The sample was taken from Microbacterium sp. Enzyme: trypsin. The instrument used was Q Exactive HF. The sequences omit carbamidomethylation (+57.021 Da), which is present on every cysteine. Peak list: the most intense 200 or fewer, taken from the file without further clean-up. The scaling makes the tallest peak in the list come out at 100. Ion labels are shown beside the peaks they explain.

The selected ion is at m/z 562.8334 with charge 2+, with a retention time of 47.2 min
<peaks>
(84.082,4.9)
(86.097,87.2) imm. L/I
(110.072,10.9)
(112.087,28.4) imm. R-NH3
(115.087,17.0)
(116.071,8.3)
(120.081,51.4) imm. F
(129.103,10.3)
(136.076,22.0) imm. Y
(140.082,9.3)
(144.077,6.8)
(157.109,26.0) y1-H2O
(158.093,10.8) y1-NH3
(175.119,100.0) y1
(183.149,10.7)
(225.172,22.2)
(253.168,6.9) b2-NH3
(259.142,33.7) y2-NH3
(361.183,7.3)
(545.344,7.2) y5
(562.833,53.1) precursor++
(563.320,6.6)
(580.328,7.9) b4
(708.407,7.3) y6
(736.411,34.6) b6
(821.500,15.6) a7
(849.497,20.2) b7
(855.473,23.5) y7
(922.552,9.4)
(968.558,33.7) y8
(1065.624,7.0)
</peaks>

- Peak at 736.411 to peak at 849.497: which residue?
  Gap 113.086: leucine or isoleucine (L/I), residue mass 113.084.

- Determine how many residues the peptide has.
  It has 9 residues.

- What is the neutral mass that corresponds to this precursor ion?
  The neutral mass is 1123.652 Da, from (m/z − 1.00728) × 2.

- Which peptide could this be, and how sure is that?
  RLFYVGITR - almost certain, 99%

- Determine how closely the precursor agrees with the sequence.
  Error in ppm: +1.8 (calculated m/z 562.8324).

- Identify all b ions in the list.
  b4, b6 and b7.

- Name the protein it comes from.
  DNA 3'-5' helicase (MTE01_01450, A0A4Y3QJ25, Microbacterium testaceum), residues 646 to 654 (shared; other genes: 6).

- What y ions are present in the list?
  y1, y5, y6, y7 and y8.